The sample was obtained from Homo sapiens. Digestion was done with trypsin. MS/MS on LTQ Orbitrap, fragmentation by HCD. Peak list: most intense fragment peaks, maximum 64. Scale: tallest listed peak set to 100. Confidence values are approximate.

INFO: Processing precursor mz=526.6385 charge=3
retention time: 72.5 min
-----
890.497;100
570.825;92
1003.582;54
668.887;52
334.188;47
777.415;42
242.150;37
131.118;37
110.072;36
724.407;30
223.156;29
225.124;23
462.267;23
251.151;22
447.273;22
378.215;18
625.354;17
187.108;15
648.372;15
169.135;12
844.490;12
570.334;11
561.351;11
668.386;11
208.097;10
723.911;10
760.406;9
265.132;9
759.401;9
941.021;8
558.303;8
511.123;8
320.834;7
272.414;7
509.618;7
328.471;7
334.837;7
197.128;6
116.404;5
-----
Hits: {"IQPVHILT(+27.99)SVSSLR": "85%"}
Modified residues: formylation on T8
Molecular formula: C70H120N20O21
Precursor mass error: -0.0 ppm
Backbone bonds with an ion: 7 of 13
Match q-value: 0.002
Protein match: Histone-lysine N-methyltransferase EZH2 (EZH2, Q15910)
Measured neutral mass: 1576.894 Da
Residues the ladder does not order: I1-Q2, P3-V4, S9-V10, S11-R14
Peak assignments:
| m/z | ion |
|---|---|
| 890.497 | y_8 |
| 570.825 | y_10++ |
| 1003.582 | y_9 |
| 668.887 | y_12++ |
| 334.188 | int(PVH) |
| 777.415 | y_7 |
| 242.150 | b_2 |
| 110.072 | imm(H) |
| 724.407 | y_13-NH3++ |
| 223.156 | int(HI-CO) |
| 225.124 | b_2-NH3 |
| 462.267 | y_4 |
| 251.151 | int(HI) |
| 447.273 | int(PVHI) |
| 187.108 | int(SV) |
| 648.372 | y_6 |
| 169.135 | int(PV-CO) |
| 723.911 | y_13-H2O++ |
| 759.401 | y_7-H2O |
| 558.303 | b_5-NH3 |
| 197.128 | int(PV) |